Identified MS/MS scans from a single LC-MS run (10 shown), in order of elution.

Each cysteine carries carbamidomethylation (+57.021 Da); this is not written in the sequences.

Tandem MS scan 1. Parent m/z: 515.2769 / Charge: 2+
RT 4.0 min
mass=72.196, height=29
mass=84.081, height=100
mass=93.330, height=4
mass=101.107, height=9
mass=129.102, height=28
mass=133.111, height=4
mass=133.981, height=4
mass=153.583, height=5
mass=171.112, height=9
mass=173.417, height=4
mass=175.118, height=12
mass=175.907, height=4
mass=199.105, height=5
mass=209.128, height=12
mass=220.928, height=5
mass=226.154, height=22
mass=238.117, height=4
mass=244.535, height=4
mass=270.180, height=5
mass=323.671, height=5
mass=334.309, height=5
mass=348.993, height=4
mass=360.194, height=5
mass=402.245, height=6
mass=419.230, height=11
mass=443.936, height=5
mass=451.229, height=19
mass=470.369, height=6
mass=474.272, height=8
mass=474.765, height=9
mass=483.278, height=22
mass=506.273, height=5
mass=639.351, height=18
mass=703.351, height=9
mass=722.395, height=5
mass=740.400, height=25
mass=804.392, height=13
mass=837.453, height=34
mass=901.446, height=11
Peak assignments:
175.118 → y1 +R
402.245 → y4 +AGV
323.671 → y6^2+ +PM[+15.9949]
703.351 → y7 +G
804.392 → y8 +T
901.446 → y9 +P
451.229 → y9^2+
226.154 → b2 +KP
639.351 → y7-CH4SO
740.400 → y8-CH4SO
837.453 → y9-CH4SO
419.230 → y9-CH4SO^2+
209.128 → b2-NH3
101.107 → a1
483.278 → precursor-CH4SO^2+
506.273 → precursor-H2O^2+
84.081 → K-NH3 immonium
Top candidate: KPTGPM[+15.9949]AGVR [99%]
Modified residues: oxidation on M6; Organism: Nitrospira moscoviensis

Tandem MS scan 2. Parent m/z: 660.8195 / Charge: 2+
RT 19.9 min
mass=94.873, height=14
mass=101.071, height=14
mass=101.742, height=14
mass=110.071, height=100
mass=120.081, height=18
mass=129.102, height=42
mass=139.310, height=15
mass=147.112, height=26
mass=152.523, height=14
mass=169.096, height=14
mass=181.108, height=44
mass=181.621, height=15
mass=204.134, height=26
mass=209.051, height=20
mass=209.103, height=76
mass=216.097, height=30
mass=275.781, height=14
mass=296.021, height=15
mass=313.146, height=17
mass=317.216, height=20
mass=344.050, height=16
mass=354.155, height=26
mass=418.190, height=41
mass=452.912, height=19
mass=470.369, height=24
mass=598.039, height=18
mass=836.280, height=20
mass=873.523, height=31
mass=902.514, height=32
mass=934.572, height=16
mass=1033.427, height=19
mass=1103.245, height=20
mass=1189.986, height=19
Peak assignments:
147.112 → y1 +K
204.134 → y2 +G
317.216 → y3 +L
209.103 → b2 +HA
129.102 → y1-H2O
354.155 → b3-H2O
181.108 → a2
101.071 → Q immonium
110.071 → H immonium
Top candidate: HAYTQACATLGK [90%]
Modified residues: only the fixed ones; Organism: Nitrospira moscoviensis

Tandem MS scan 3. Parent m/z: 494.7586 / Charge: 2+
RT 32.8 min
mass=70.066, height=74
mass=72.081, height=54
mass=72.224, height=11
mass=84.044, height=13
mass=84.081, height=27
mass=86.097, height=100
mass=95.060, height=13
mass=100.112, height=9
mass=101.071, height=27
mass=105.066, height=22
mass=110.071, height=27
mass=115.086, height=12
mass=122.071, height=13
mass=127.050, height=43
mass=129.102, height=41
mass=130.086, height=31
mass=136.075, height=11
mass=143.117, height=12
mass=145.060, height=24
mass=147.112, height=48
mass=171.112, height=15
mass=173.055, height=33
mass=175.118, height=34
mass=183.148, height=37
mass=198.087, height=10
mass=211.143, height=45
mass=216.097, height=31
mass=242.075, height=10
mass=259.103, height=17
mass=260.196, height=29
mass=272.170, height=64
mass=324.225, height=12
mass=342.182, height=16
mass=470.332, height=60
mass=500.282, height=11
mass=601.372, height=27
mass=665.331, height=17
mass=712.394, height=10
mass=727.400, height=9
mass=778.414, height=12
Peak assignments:
147.112 → y1 +K
260.196 → y2 +I
470.332 → y4 +PL
601.372 → y5 +M
173.055 → b2 +GD
129.102 → y1-H2O
130.086 → y1-NH3
242.075 → b3-H2O
145.060 → a2
183.148 → internal PL-CO
198.087 → internal SQ-H2O
211.143 → internal PL
216.097 → internal SQ
324.225 → internal PLI
342.182 → internal MPL
70.066 → P immonium
84.044 → Q-NH3 immonium
84.081 → K-NH3 immonium
86.097 → L/I immonium
101.071 → Q immonium
Top candidate: GDSQMPLIK [99%]
Modified residues: none; Organism: Nitrospira moscoviensis

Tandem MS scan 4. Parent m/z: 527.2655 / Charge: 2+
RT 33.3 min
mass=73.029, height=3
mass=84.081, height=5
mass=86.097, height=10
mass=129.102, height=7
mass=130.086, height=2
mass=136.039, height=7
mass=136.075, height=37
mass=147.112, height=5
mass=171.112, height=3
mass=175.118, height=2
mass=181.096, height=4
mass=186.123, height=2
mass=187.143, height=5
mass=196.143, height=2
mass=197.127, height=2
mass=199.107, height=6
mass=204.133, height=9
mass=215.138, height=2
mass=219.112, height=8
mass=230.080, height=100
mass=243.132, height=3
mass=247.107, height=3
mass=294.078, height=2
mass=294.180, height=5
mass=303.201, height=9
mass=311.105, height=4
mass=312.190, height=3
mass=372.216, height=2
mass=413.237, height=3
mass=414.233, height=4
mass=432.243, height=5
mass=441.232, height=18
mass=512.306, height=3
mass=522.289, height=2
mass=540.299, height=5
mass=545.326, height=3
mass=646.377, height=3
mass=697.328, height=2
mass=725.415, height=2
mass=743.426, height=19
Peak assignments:
147.112 → y1 +K
204.133 → y2 +G
303.201 → y3 +V
432.243 → y4 +E
545.326 → y5 +I
646.377 → y6 +T
743.426 → y7 +P
372.216 → y7^2+
311.105 → b2 +YM[+15.9949]
129.102 → y1-H2O
130.086 → y1-NH3
186.123 → y2-H2O
414.233 → y4-H2O
725.415 → y7-H2O
247.107 → b2-CH4SO
294.180 → internal PTI-H2O
312.190 → internal PTI
441.232 → internal PTIE
540.299 → internal PTIEV
84.081 → K-NH3 immonium
86.097 → L/I immonium
136.075 → Y immonium
Top candidate: YM[+15.9949]PTIEVGK [99%]
Modified residues: oxidation on M2; Organism: Nitrospira moscoviensis

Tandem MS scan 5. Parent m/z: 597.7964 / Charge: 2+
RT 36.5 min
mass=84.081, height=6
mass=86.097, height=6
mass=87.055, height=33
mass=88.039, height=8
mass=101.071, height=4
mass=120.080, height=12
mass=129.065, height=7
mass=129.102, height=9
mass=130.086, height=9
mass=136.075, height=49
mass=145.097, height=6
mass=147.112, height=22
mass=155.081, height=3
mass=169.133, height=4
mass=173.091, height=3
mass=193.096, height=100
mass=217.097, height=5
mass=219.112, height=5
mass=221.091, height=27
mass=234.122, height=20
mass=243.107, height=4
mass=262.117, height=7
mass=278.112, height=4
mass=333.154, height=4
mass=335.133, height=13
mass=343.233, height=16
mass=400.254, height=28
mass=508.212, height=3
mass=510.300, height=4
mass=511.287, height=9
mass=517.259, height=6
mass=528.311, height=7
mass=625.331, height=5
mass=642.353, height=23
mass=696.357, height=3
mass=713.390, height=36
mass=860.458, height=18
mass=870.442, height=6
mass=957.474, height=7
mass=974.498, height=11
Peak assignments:
147.112 → y1 +K
343.233 → y3 +PV
400.254 → y4 +G
528.311 → y5 +Q
642.353 → y6 +N
713.390 → y7 +A
860.458 → y8 +F
974.498 → y9 +N
221.091 → b2 +GY
335.133 → b3 +N
129.102 → y1-H2O
130.086 → y1-NH3
511.287 → y5-NH3
625.331 → y6-NH3
696.357 → y7-NH3
957.474 → y9-NH3
193.096 → a2
155.081 → internal GP
219.112 → internal FA
234.122 → internal NF-CO
243.107 → internal NQ
262.117 → internal NF
278.112 → internal YN
333.154 → internal NFA
84.081 → K-NH3 immonium
87.055 → N immonium
101.071 → Q immonium
120.080 → F immonium
136.075 → Y immonium
Top candidate: GYNFANQGPVK [99%]
Modified residues: none; Organism: Nitrospira moscoviensis

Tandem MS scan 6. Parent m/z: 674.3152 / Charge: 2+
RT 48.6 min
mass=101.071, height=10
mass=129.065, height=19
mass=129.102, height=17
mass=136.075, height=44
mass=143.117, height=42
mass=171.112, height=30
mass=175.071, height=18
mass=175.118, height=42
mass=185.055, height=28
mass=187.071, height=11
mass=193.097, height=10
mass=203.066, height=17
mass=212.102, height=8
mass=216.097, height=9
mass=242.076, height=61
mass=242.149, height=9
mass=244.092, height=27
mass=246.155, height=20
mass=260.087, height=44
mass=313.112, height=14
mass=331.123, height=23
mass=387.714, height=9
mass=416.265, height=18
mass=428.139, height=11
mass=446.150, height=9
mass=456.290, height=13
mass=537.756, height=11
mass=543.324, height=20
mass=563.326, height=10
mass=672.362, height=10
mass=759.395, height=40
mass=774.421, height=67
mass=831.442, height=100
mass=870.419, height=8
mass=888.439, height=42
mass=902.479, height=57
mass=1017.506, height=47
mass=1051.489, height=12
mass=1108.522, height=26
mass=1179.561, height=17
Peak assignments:
175.118 → y1 +R
246.155 → y2 +A
563.326 → y5 +FGL
774.421 → y7 +PN
387.714 → y7^2+
831.442 → y8 +G
902.479 → y9 +A
1017.506 → y10 +D
203.066 → b2 +DS
260.087 → b3 +G
331.123 → b4 +A
446.150 → b5 +D
185.055 → b2-H2O
242.076 → b3-H2O
313.112 → b4-H2O
428.139 → b5-H2O
175.071 → a2
101.071 → internal GA-CO
129.065 → internal GA
143.117 → internal GL-CO
171.112 → internal GL
187.071 → internal AD
212.102 → internal PN
216.097 → internal SGA
242.149 → internal GLA
244.092 → internal GAD
Top candidate: DSGADAGPNFGLAR [99%]
Modified residues: none; Organism: Nitrospira moscoviensis

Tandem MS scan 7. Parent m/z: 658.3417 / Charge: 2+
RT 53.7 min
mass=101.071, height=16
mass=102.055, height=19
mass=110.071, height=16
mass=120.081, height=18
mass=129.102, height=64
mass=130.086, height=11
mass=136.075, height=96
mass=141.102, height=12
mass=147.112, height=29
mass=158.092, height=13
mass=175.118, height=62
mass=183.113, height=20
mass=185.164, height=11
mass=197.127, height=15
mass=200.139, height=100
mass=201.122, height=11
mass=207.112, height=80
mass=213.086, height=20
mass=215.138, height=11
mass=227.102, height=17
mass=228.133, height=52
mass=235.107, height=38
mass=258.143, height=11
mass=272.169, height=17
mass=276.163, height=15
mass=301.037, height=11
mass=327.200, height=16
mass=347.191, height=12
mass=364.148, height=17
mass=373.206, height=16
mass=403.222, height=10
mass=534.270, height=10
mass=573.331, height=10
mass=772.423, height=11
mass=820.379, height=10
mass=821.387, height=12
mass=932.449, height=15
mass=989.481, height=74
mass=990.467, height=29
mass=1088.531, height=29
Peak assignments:
175.118 → y1 +R
403.222 → y3 +VE
573.331 → y5 +AV
772.423 → y7 +AQ
932.449 → y8 +C
989.481 → y9 +G
1088.531 → y10 +V
228.133 → b2 +NL
327.200 → b3 +V
158.092 → y1-NH3
200.139 → a2
101.071 → Q immonium
102.055 → E immonium
Top candidate: NLVGCAQAVVER [99%]
Modified residues: only the fixed ones; Organism: Nitrospira moscoviensis

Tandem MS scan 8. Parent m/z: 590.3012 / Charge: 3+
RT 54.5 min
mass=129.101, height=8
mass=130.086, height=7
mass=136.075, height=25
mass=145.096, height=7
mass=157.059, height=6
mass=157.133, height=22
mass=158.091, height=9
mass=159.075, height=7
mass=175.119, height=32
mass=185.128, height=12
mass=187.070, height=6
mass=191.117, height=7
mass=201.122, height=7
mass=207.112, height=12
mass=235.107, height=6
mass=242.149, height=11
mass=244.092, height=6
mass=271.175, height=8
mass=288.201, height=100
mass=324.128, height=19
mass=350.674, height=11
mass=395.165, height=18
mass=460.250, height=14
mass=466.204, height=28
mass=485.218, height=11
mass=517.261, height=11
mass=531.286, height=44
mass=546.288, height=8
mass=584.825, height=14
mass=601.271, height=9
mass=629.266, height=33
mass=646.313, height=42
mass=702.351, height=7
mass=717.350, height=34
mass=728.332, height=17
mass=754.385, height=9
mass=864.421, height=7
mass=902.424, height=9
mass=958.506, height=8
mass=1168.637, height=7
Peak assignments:
175.119 → y1 +R
702.351 → y7
902.424 → y9 +AE
754.385 → b7
158.091 → y1-NH3
Top candidate: SRDPQGILAEAQDAAAR [90%]
Modified residues: none; Organism: Nitrospira moscoviensis
Probable co-eluting peptide: ADHAAYVSSFADAGDLR [z=3] - b2 187.070, y2 288.201, b3 324.128, b4 395.165, y4 460.250, b5 466.204, y5 531.286, b6 629.266, y6 646.313, y7 717.350, b7 728.332, y8 864.421

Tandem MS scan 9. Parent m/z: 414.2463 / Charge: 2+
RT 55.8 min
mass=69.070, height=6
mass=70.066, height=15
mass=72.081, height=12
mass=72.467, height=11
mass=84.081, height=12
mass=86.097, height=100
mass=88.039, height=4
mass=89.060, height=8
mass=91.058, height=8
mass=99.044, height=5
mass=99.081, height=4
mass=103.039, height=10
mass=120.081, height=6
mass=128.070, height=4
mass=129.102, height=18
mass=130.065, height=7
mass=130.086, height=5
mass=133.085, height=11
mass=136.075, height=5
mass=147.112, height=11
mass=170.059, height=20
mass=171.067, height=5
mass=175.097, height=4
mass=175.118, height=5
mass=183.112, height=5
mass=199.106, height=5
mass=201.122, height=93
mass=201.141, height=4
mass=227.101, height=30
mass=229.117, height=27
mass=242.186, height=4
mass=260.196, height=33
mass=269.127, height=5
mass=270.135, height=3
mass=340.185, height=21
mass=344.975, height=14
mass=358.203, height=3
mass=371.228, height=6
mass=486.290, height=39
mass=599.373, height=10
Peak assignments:
147.112 → y1 +K
260.196 → y2 +L
486.290 → y4 +PE
599.373 → y5 +I
229.117 → b2 +DL
129.102 → y1-H2O
130.086 → y1-NH3
242.186 → y2-H2O
371.228 → y3-H2O
88.039 → a1
201.122 → a2
199.106 → internal PE-CO
227.101 → internal PE
340.185 → internal IPE
70.066 → P immonium
84.081 → K-NH3 immonium
86.097 → L/I immonium
Top candidate: DLIPELK [98%]
Modified residues: none

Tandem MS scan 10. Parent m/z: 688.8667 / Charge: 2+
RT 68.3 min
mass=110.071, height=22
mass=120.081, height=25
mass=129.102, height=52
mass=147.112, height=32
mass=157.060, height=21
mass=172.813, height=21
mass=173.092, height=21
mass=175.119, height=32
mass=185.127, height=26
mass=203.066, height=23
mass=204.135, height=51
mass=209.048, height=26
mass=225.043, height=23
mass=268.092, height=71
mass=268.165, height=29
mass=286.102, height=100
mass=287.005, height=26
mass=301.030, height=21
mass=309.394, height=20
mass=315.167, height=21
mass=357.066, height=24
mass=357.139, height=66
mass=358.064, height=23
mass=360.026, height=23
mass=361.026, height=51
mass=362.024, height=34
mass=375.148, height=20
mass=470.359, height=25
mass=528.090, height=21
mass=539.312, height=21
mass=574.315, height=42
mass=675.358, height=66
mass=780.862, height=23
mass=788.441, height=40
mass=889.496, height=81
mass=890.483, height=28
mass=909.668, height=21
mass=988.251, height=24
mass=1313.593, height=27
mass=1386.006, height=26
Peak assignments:
147.112 → y1 +K
204.135 → y2 +G
574.315 → y6
675.358 → y7 +T
788.441 → y8 +L
889.496 → y9 +T
203.066 → b2 +DS
375.148 → b4 +TA
129.102 → y1-H2O
315.167 → y3-H2O
286.102 → b3-H2O
357.139 → b4-H2O
173.092 → internal TA
185.127 → internal AL
Top candidate: DSTALTLTGALEGK [99%]
Modified residues: none; Organism: Nitrospira moscoviensis

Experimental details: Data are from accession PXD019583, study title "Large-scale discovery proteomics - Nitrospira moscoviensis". Taxonomy: Nitrospira moscoviensis. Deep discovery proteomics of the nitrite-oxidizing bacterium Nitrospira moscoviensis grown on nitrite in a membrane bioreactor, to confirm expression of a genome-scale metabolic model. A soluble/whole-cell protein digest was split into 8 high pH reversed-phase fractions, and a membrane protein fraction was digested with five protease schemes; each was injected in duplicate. Sample details: run type: fraction series; strain: M-1; genome: NZ_CP011801.1; material: cells; medium: NOB mineral salts medium with nitrite; setting: membrane bioreactor, steady state; extract: soluble protein fraction, high pH reversed-phase fractionated; fraction: high pH fraction 3. The enzyme used for digestion was trypsin. The data come from Q Exactive.